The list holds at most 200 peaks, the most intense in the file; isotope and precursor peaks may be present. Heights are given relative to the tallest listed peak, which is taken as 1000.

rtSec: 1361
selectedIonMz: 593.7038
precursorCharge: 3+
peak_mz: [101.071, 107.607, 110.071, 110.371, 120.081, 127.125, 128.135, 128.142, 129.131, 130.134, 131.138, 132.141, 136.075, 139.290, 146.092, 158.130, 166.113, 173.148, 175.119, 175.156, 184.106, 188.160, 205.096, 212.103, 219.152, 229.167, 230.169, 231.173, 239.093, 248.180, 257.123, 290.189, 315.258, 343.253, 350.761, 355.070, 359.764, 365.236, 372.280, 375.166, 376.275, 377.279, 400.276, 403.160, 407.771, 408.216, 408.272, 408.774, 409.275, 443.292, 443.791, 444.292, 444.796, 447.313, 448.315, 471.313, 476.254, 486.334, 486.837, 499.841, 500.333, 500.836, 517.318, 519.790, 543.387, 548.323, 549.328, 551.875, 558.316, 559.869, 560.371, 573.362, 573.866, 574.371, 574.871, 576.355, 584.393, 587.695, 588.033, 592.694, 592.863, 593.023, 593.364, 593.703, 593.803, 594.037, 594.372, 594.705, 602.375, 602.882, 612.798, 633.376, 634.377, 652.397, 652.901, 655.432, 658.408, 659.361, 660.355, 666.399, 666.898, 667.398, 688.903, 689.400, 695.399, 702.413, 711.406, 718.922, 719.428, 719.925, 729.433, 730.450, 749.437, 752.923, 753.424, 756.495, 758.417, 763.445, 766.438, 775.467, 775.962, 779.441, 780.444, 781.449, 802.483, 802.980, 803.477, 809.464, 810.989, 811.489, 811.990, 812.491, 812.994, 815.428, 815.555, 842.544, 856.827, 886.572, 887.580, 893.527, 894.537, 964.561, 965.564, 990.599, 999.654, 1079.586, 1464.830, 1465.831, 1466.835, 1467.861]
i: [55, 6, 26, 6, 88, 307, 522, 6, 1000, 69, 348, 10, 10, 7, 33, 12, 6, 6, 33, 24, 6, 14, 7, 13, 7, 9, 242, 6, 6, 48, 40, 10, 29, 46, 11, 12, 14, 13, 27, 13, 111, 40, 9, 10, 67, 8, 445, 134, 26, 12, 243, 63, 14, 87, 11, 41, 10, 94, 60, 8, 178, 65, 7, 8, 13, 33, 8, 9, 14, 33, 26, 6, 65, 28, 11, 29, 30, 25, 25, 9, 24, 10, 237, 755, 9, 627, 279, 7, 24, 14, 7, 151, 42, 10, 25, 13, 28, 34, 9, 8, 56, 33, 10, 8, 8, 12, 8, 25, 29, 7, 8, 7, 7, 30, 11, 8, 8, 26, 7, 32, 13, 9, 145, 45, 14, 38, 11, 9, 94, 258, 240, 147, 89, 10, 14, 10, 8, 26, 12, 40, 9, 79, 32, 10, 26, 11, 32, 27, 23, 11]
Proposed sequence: [TMT6plex]-IK[TMT6plex]DAIFGEAK[TMT6plex] - 0.99
Modified residues: a TMT 6/10/11-plex tag on the N-terminus, a TMT 6/10/11-plex tag on K2 and a TMT 6/10/11-plex tag on K10 | Calculated mass: 1778.0911 Da | Explained intensity: 72% | Bonds covered: 9 of 9 | Species: Qipengyuania flava
Fragment annotation: 376.275 y1 | 447.313 y2 | 576.355 y3 | 633.376 y4 | 780.444 y5 | 893.527 y6 | 964.561 y7 | 1079.586 y8 | 718.922 y9^2 | 343.253 b1 | 350.761 b2^2 | 408.272 b3^2 | 886.572 b4 | 443.791 b4^2 | 999.654 b5 | 500.333 b5^2 | 573.866 b6^2 | 602.375 b7^2 | 666.898 b8^2 | 702.413 b9^2 | 315.258 a1 | 587.695 precursor-18^3 | 593.703 precursor^3 | 205.096 internal FG | 120.081 imm. F | 230.169 intact tag | 127.125 tag reporter | 128.135 tag reporter | 128.142 tag reporter | 129.131 tag reporter | 130.134 tag reporter | 131.138 tag reporter | 132.141 tag reporter+i | 231.173 intact tag+i | 377.279 y1+i | 408.774 b3^2+i | 409.275 b3^2+2i | 444.292 b4^2+i | 444.796 b4^2+2i | 448.315 y2+i | 500.836 b5^2+i | 574.371 b6^2+i | 574.871 b6^2+2i | 588.033 precursor-18^3+i | 594.037 precursor^3+i | 594.372 precursor^3+2i | 594.705 precursor^3+3i | 602.882 b7^2+i | 634.377 y4+i | 667.398 b8^2+i | 719.428 y9^2+i | 719.925 y9^2+2i | 781.449 y5+i | 887.580 b4+i | 894.537 y6+i | 965.564 y7+i

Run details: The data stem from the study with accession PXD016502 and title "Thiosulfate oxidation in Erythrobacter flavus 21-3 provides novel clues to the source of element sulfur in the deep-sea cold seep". The sample was obtained from Qipengyuania flava. Cells lysed in 8 M urea with sonication, reduced, alkylated and digested with trypsin; TMT labelled; high-pH reversed-phase fractionation into 18 fractions; nanoLC-MS/MS on a Q Exactive Plus with an EASY-nLC 1000. The sample: strain: 21-3; genome: CP032228; material: cells; genotype: wild type; medium: 2216E marine broth in artificial seawater. Proteins were digested with trypsin. Instrument: Q Exactive Plus, HCD.